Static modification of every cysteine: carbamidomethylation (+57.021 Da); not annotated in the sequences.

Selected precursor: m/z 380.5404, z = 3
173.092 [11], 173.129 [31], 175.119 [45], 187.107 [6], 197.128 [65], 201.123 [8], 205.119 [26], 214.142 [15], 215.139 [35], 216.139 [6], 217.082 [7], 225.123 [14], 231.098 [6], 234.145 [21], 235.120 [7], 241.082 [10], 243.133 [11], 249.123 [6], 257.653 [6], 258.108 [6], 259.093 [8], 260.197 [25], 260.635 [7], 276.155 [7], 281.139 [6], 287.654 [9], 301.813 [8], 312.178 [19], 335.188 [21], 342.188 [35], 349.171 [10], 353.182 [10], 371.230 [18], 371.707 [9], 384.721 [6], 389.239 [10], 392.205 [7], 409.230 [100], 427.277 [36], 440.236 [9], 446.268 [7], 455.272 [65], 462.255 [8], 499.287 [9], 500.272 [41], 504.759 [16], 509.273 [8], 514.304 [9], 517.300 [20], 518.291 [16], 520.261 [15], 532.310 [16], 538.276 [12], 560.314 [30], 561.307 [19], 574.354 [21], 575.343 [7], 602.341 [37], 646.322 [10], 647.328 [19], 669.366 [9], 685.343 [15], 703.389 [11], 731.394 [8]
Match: RQGIFEPHR
Probability: 99%
Molecular formula: C50H78N18O13
Theoretical neutral mass: 1138.5996 Da
Mass error: -0.2 ppm
Intensity explained: 37%
Cleavages seen: 6 of 8
Source protein: Fructose-1,6-bisphosphate aldolase/phosphatase (fbp, O67659)
Residues: 331-339
Neutral mass: 1138.599 Da
Interpreted peaks:
y3+: 409.230
b4+: 455.272
y1+: 175.119
b5+: 602.341
a4+: 427.277
b3+: 342.188
y3++: 205.119
y2+: 312.178
y5+: 685.343
y4-H2O+: 520.261
y4+: 538.276
y4-H2O++: 260.635
y3-NH3+: 392.205

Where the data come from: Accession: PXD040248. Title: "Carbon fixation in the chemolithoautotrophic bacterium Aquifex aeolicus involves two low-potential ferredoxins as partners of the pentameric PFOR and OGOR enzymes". Species sampled: Aquifex aeolicus. The peptides result from digestion with trypsin. Acquisition: HCD on Q Exactive.